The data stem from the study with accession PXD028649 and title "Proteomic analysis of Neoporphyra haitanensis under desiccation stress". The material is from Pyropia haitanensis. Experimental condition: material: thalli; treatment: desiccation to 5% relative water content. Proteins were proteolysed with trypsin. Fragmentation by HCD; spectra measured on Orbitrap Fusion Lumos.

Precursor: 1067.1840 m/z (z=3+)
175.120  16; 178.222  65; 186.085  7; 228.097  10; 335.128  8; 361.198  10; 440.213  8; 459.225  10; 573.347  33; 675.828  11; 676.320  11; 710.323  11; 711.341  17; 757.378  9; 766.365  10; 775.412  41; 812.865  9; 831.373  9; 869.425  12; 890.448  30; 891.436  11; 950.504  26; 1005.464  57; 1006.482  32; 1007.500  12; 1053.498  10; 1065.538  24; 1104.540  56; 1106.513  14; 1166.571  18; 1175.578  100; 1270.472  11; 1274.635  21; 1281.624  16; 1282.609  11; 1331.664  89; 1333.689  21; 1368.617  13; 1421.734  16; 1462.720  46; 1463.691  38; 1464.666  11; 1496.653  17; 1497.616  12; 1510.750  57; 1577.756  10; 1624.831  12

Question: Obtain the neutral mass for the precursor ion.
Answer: With 1.00728 as the proton mass, (m/z − 1.00728) × 3 = 3198.530 Da.

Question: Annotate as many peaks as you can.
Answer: 175.120 = y1 | 573.347 = y4 | 775.412 = y6 | 890.448 = y7 | 1005.464 = y8 | 1104.540 = y9 | 1175.578 = y10 | 1274.635 = y11 | 1331.664 = y12 | 1462.720 = y13 | 459.225 = b6 | 950.504 = b11 | 1065.538 = b12 | 1166.571 = b13 | 1281.624 = b14 | 1368.617 = b15 | 869.425 = b19++ | 1463.691 = b30++ | 228.097 = b3-H2O | 675.828 = b15-H2O++ | 711.341 = b16-H2O++

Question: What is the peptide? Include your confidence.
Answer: SSAAAALGHLADTDSAGQLMGVAVDDSDWLVR (0.99)

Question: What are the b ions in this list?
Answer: b6, b11, b12, b13, b14, b15, b19 and b30.

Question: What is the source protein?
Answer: Uncharacterized protein (I4F81_004621, A0ACC3BVY2, Pyropia yezoensis), residues 157 to 188.